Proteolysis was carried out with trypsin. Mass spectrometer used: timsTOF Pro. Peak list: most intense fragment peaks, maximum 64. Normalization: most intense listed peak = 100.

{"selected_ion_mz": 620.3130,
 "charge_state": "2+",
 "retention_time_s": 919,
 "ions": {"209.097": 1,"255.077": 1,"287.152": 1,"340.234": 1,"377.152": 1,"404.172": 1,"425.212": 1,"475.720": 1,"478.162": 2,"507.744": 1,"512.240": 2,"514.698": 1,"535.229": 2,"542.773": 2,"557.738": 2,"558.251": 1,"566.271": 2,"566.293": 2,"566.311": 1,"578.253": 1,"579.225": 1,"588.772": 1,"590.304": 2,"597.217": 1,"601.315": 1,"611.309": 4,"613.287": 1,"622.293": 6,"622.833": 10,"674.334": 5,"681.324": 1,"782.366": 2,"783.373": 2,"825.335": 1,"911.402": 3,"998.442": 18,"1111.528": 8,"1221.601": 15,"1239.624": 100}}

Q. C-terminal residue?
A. R, that is, arginine.

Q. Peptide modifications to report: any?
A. No, there is none to report.

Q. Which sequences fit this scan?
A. KLSETDYVER - confident

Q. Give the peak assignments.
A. 566.29 -> y4 | 681.32 -> y5 | 782.37 -> y6 | 911.40 -> y7 | 998.44 -> y8 | 1111.53 -> y9 | 674.33 -> b6 | 611.31 -> prec-H2O^2+ | 1239.62 -> prec

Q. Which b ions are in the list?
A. b6.

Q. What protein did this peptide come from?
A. Hypothetical transcriptional regulator (BruAb1_1750, Q57BB6), residues 75 to 84.

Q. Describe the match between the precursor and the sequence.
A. The error is -2.3 ppm relative to the theoretical m/z of 620.3144.

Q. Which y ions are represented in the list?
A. y4, y5, y6, y7, y8 and y9.